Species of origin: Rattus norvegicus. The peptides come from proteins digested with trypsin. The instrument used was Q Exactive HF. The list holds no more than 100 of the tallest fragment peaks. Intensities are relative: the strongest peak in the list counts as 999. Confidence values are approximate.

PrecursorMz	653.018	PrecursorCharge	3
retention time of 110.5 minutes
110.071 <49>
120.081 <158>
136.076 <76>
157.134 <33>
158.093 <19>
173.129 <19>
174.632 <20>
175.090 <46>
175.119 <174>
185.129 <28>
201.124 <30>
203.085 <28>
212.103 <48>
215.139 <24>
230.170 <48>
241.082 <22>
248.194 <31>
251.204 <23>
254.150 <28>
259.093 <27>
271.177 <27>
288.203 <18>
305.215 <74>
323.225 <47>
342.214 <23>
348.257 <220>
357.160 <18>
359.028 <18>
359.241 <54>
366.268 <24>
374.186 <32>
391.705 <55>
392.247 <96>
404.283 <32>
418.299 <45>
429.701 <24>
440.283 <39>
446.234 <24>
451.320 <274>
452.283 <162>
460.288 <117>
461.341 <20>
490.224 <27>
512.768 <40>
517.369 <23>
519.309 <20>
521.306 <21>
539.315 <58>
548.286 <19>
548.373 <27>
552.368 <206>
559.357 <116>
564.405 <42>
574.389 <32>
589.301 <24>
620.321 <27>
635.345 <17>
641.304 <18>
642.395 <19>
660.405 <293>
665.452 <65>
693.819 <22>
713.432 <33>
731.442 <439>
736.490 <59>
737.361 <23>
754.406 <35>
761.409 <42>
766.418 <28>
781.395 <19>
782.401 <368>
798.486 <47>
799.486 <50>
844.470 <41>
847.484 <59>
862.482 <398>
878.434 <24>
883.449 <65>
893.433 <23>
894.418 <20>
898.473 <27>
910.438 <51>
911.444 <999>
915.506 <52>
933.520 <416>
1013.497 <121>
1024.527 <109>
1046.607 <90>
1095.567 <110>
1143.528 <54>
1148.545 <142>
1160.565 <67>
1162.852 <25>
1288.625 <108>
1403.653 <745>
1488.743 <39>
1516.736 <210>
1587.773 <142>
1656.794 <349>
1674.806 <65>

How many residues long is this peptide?
It contains 15 residues.

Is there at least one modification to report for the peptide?
Yes, it has a TMTpro tag on the N-terminus.

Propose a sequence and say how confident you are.
* [TMTpro]-FSNEEIAMATVTALR, probability 0.99

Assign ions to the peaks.
911.444 = b5+ | 731.442 = y7+ | 933.520 = y9+ | 862.482 = y8+ | 782.401 = b4+ | 660.405 = y6+ | 175.119 = y1+ | 452.283 = b1+ | 120.081 = imm. F | 460.288 = y4+ | 559.357 = y5+ | 1095.567 = b7+ | 1024.527 = b6+ | 1046.607 = y10+ | 305.215 = tag ion | 883.449 = a5+ | 539.315 = b2+ | 359.241 = y3+ | 915.506 = y9-H2O+ | 175.090 = int. AM-CO | 844.470 = y8-H2O+ | 1488.743 = y14-NH3+ | 754.406 = a4+ | 157.134 = int. IA-CO | 713.432 = y7-H2O+ | 201.124 = int. TV | 185.129 = int. IA | 203.085 = int. AM | 271.177 = y2-NH3+ | 259.093 = int. EE | 342.214 = y3-NH3+ | 893.433 = b5-H2O+ | 241.082 = int. EE-H2O | 521.306 = b2-H2O+ | 894.418 = b5-NH3+ | 173.129 = int. TV-CO | 642.395 = y6-H2O+ | 158.093 = y1-NH3+ | 288.203 = y2+ | 635.345 = b3-H2O+